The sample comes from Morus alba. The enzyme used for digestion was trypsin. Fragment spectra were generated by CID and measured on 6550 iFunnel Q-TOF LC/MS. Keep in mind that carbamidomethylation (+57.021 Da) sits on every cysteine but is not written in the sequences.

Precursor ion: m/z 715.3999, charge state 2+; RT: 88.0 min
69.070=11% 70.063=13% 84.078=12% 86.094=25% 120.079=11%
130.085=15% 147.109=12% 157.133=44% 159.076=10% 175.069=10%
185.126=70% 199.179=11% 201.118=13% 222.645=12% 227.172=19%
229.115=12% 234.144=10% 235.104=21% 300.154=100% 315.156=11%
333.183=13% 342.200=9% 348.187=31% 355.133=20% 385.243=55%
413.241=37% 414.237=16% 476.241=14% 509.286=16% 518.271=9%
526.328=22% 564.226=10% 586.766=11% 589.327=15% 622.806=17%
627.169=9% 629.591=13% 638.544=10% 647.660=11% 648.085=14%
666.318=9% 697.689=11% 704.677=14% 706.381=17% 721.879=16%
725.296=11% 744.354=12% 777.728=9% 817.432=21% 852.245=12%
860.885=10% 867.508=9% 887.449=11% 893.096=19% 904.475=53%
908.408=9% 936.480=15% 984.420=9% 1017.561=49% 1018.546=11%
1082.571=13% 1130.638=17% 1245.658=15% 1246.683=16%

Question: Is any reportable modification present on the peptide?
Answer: Modifications to report: none.

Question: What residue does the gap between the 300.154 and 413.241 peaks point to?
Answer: Spacing 113.087 -> leucine or isoleucine (L/I), residue mass 113.084.

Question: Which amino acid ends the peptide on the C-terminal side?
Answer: Residue: lysine (K).

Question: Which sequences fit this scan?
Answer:
  ALDILSDILQNSK, confident

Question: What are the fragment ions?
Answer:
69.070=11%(none) 70.063=13%(none) 84.078=12%(none) 86.094=25%(imm. L/I) 120.079=11%(none)
130.085=15%(y1-NH3) 147.109=12%(none) 157.133=44%(a2) 159.076=10%(none) 175.069=10%(none)
185.126=70%(b2) 199.179=11%(none) 201.118=13%(none) 222.645=12%(none) 227.172=19%(none)
229.115=12%(none) 234.144=10%(y2) 235.104=21%(none) 300.154=100%(b3) 315.156=11%(none)
333.183=13%(none) 342.200=9%(LDI internal) 348.187=31%(y3) 355.133=20%(none) 385.243=55%(a4)
413.241=37%(b4) 414.237=16%(none) 476.241=14%(y4) 509.286=16%(y9^2) 518.271=9%(none)
526.328=22%(b5) 564.226=10%(none) 586.766=11%(none) 589.327=15%(y5) 622.806=17%(none)
627.169=9%(none) 629.591=13%(none) 638.544=10%(none) 647.660=11%(none) 648.085=14%(none)
666.318=9%(none) 697.689=11%(none) 704.677=14%(none) 706.381=17%(prec-H2O^2) 721.879=16%(none)
725.296=11%(none) 744.354=12%(none) 777.728=9%(none) 817.432=21%(y7) 852.245=12%(none)
860.885=10%(none) 867.508=9%(none) 887.449=11%(y8-NH3) 893.096=19%(none) 904.475=53%(y8)
908.408=9%(none) 936.480=15%(none) 984.420=9%(none) 1017.561=49%(y9) 1018.546=11%(none)
1082.571=13%(none) 1130.638=17%(y10) 1245.658=15%(y11) 1246.683=16%(none)